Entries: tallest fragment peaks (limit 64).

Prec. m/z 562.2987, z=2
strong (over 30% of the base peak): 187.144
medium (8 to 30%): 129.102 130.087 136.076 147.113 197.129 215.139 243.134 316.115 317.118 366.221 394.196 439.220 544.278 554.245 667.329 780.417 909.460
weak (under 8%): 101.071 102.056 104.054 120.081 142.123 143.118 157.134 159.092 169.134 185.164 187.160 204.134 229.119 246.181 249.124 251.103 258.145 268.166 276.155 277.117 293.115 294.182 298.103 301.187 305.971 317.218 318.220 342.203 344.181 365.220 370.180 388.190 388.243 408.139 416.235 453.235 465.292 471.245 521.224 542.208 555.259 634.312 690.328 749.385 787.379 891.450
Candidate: TLELIDYEK
Confidence: 0.99
Modifications: none; Molecular formula: C51H82N10O18; Calculated monoisotopic mass: 1122.5809 Da; Bond coverage: 7 of 8; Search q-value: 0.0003; Precursor neutral mass: 1122.583 Da; Order not fixed by the main ion series: T1-L2
Fragment annotation:
* 147.113 = y1
* 276.155 = y2
* 439.220 = y3
* 554.245 = y4
* 667.329 = y5
* 780.417 = y6
* 909.460 = y7
* 215.139 = b2
* 344.181 = b3
* 129.102 = y1-H2O
* 130.087 = y1-NH3
* 258.145 = y2-H2O
* 891.450 = y7-H2O
* 197.129 = b2-H2O
* 187.144 = a2
* 229.119 = int ID
* 243.134 = int LE
* 293.115 = int YE
* 342.203 = int LID
* 408.139 = int DYE
* 471.245 = int ELID
* 521.224 = int IDYE
* 102.056 = imm. E
* 136.076 = imm. Y

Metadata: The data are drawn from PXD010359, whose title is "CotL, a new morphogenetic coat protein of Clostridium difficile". Derived from Clostridioides difficile 630. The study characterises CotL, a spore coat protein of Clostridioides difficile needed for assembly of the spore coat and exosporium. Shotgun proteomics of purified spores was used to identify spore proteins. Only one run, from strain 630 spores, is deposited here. Conditions of this sample: strain: 630; material: spores; extract: total spore proteins, urea 8 M. Enzyme: trypsin. Fragmentation was carried out by HCD, with Q Exactive HF as the instrument.